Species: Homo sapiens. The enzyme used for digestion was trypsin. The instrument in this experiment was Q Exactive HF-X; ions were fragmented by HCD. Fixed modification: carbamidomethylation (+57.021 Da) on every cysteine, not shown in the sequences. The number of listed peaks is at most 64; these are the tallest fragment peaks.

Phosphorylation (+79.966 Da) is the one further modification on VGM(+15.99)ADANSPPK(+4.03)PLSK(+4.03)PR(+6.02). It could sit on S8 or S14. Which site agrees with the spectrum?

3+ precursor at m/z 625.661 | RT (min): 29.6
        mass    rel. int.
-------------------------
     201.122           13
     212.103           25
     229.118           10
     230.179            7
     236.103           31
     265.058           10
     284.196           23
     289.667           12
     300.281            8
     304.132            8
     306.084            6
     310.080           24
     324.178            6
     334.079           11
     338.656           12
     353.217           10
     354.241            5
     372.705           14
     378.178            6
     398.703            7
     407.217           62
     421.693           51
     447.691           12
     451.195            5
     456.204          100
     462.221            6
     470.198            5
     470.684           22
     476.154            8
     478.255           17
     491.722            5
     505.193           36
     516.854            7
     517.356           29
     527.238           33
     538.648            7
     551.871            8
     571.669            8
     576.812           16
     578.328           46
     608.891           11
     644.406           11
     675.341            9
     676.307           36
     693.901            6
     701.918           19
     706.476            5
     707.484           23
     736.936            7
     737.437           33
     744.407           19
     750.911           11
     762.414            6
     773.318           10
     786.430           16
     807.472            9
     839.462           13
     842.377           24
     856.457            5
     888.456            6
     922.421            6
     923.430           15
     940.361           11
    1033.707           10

Site: S8. Peptide: VGM(+15.99)ADANS(+79.97)PPK(+4.03)PLSK(+4.03)PR(+6.02). Putting the modification on S8 matches y9^2+ at 517.356, y6 at 707.484 and y9 at 1033.707; putting it on S14 does not.

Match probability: 99%
Annotated peaks:
707.484: y6
354.241: y6^2+
1033.707: y9
517.356: y9^2+
750.911: y13^2+
786.430: y14^2+
888.456: y16^2+
304.132: b3
551.871: y10-H3PO4^2+
608.891: y11-H3PO4^2+
644.406: y12-H3PO4^2+
701.918: y13-H3PO4^2+
737.437: y14-H3PO4^2+
839.462: y16-H3PO4^2+
856.457: y16-CH4SO^2+